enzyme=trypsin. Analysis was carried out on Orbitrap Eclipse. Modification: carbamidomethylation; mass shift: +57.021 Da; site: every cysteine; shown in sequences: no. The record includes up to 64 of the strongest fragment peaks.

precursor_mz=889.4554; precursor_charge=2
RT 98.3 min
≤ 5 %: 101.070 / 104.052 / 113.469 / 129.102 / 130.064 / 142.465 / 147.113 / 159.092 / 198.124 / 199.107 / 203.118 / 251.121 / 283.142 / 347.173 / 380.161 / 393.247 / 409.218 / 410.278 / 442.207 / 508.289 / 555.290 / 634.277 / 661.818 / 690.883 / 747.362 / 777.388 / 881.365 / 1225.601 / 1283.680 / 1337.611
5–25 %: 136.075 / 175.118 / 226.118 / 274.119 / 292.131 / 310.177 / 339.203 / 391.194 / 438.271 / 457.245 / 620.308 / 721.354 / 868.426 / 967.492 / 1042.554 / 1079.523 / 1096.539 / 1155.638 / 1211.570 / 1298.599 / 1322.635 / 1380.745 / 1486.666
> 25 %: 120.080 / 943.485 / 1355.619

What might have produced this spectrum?
1. YSFPQLVPVLGADTDR (prob. 90%)

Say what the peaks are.
101.070 is imm Q, 120.080 is imm F, 136.075 is imm Y, 175.118 is y1, 198.124 is PQ-CO internal, 226.118 is PQ internal, 339.203 is PQL internal, 380.161 is b3-H2O, 391.194 is y3, 438.271 is PQLV internal, 634.277 is y6, 690.883 is y13 2+, 747.362 is y7, 943.485 is y9, 1042.554 is y10, 1155.638 is y11, 1380.745 is y13

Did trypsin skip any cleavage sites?
Count: 0.

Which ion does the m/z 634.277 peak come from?
The m/z 634.277 peak is y6, meaning the last 6 residues (GADTDR), charge 1+.